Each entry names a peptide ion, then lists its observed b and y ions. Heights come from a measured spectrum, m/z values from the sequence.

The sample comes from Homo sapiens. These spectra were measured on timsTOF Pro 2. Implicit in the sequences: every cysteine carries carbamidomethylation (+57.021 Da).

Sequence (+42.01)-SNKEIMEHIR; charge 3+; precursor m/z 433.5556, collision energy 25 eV
425.262 (I=0.33) y(3)
528.287 (I=0.11) y(8)^2+
554.305 (I=1.00) y(4)
745.355 (I=0.29) b(6)
1011.456 (I=0.11) b(8)

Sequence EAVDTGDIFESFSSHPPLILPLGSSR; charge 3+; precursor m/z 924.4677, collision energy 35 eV
201.087 (I=0.30) b(2)
300.155 (I=0.15) b(3)
406.204 (I=0.31) y(4)
415.182 (I=0.79) b(4)
516.230 (I=0.94) b(5)
573.251 (I=0.12) b(6)
575.353 (I=0.27) y(11)^2+
616.341 (I=0.66) y(6)
643.883 (I=0.50) y(12)^2+
688.278 (I=0.12) b(7)
729.425 (I=0.27) y(7)
730.915 (I=0.11) y(14)^2+
801.362 (I=0.40) b(8)
804.449 (I=0.60) y(15)^2+
811.852 (I=0.10) b(15)^2+
847.965 (I=0.50) y(16)^2+
860.378 (I=0.23) b(16)^2+
912.486 (I=0.54) y(17)^2+
948.431 (I=0.11) b(9)
986.020 (I=0.50) y(18)^2+
1042.562 (I=0.88) y(19)^2+
1052.646 (I=0.35) y(10)
1077.474 (I=0.12) b(10)
1100.076 (I=0.25) y(20)^2+
1128.587 (I=1.00) y(21)^2+
1149.699 (I=0.14) y(11)
1179.110 (I=0.41) y(22)^2+
1236.624 (I=1.00) y(23)^2+
1286.158 (I=0.53) y(24)^2+
1460.822 (I=0.11) y(14)

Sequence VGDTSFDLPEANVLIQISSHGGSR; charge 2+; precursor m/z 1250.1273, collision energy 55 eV
376.194 (I=0.12) y(4)
513.253 (I=0.12) y(5)
600.285 (I=0.76) y(6)
687.317 (I=1.00) y(7)
722.299 (I=0.39) b(7)
800.401 (I=0.14) y(8)
835.383 (I=0.12) b(8)
928.460 (I=0.29) y(9)
932.436 (I=0.26) b(9)
1041.544 (I=0.26) y(10)
1154.628 (I=0.12) y(11)
1253.696 (I=0.12) y(12)
1458.711 (I=0.14) b(14)
1571.795 (I=0.16) b(15)
1664.871 (I=0.27) y(16)

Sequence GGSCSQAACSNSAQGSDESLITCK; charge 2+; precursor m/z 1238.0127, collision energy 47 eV
307.143 (I=0.65) y(2)
362.113 (I=0.31) b(4)
408.191 (I=0.14) y(3)
521.275 (I=0.13) y(4)
577.203 (I=1.00) b(6)
634.359 (I=0.68) y(5)
719.278 (I=0.42) b(8)
1052.493 (I=0.36) y(9)
1109.514 (I=0.36) y(10)
1308.610 (I=0.21) y(12)
1366.511 (I=0.34) b(14)
1596.717 (I=0.45) y(15)

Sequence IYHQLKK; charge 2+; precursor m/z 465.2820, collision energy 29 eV
414.214 (I=1.00) b(3)
516.350 (I=0.84) y(4)
542.272 (I=0.40) b(4)
653.409 (I=0.56) y(5)
783.451 (I=0.73) b(6)
816.473 (I=0.28) y(6)

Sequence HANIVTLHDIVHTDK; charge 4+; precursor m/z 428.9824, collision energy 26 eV
262.140 (I=0.39) y(2)
318.677 (I=0.34) b(6)^2+
323.146 (I=0.77) b(3)
363.187 (I=0.35) y(3)
436.230 (I=0.32) b(4)
443.748 (I=0.07) b(8)^2+
482.746 (I=0.48) y(8)^2+
500.246 (I=0.18) y(4)
501.262 (I=1.00) b(9)^2+
535.299 (I=0.18) b(5)
589.812 (I=0.27) y(10)^2+
599.315 (I=0.07) y(5)
636.346 (I=0.17) b(6)
712.399 (I=0.66) y(6)
964.485 (I=0.30) y(8)

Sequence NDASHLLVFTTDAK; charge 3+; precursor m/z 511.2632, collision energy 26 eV
218.150 (I=0.34) y(2)
333.177 (I=0.06) y(3)
376.190 (I=0.33) b(7)^2+
391.208 (I=0.26) y(7)^2+
434.225 (I=0.28) y(4)
525.205 (I=0.47) b(5)
535.272 (I=0.35) y(5)
572.822 (I=0.28) y(10)^2+
616.338 (I=0.12) y(11)^2+
638.289 (I=0.31) b(6)
651.856 (I=0.21) y(12)^2+
682.341 (I=1.00) y(6)
693.338 (I=0.16) b(13)^2+
709.370 (I=0.55) y(13)^2+
751.373 (I=0.06) b(7)
781.409 (I=0.37) y(7)
850.442 (I=0.15) b(8)
894.493 (I=0.37) y(8)
1007.577 (I=0.14) y(9)

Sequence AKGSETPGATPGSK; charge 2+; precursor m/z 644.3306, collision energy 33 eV
388.219 (I=0.56) y(4)
473.235 (I=0.69) b(5)
489.267 (I=0.55) y(5)
574.283 (I=0.39) b(6)
815.426 (I=0.44) y(9)
1088.522 (I=1.00) y(12)